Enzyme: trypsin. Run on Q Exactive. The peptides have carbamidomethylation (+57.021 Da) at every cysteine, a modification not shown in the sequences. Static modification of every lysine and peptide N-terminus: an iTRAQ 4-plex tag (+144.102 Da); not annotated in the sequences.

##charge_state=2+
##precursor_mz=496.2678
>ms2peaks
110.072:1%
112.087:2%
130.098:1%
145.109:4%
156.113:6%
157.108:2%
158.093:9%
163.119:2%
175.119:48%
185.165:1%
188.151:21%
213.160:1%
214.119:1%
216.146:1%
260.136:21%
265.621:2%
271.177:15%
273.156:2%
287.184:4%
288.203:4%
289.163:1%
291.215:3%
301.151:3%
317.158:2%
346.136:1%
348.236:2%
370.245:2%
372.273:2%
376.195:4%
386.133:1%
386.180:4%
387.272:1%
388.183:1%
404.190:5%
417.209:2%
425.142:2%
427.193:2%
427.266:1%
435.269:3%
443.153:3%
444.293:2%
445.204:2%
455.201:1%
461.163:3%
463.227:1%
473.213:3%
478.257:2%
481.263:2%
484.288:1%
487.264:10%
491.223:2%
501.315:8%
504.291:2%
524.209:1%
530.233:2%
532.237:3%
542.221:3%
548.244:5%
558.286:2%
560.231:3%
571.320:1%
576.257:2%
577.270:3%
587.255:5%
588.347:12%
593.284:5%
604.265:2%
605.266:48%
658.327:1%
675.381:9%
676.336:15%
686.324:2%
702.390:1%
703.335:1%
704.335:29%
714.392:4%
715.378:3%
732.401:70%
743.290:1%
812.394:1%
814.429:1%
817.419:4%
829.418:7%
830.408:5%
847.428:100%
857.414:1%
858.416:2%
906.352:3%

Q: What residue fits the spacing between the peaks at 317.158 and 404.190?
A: The match is serine (S): gap 87.032, residue mass 87.032.

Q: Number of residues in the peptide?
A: A total of 9 residues.

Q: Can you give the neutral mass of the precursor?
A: 990.521 Da, obtained as 2 × (m/z − 1.00728).

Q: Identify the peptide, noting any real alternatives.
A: DGSSGGVIR (0.99)

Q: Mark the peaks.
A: 175.119 -> y1, 288.203 -> y2, 387.272 -> y3, 444.293 -> y4, 501.315 -> y5, 588.347 -> y6, 675.381 -> y7, 732.401 -> y8, 260.136 -> b1, 317.158 -> b2, 404.190 -> b3, 491.223 -> b4, 548.244 -> b5, 605.266 -> b6, 704.335 -> b7, 817.419 -> b8, 157.108 -> y1-H2O, 158.093 -> y1-NH3, 271.177 -> y2-NH3, 370.245 -> y3-NH3, 427.266 -> y4-NH3, 484.288 -> y5-NH3, 571.320 -> y6-NH3, 714.392 -> y8-H2O, 715.378 -> y8-NH3, 386.180 -> b3-H2O, 473.213 -> b4-H2O, 530.233 -> b5-H2O, 587.255 -> b6-H2O, 686.324 -> b7-H2O, 289.163 -> a2, 376.195 -> a3, 463.227 -> a4, 577.270 -> a6, 676.336 -> a7, 487.264 -> parent-H2O++, 185.165 -> internal VI-CO, 213.160 -> internal VI, 214.119 -> internal GGV, 301.151 -> internal SGGV, 112.087 -> imm R-NH3, 145.109 -> intact tag

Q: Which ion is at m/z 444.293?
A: m/z 444.293, ion y4, the last 4 residues (GVIR), charge 1+.

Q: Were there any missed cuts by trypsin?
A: No missed sites.

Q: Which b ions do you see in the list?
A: b1, b2, b3, b4, b5, b6, b7 and b8.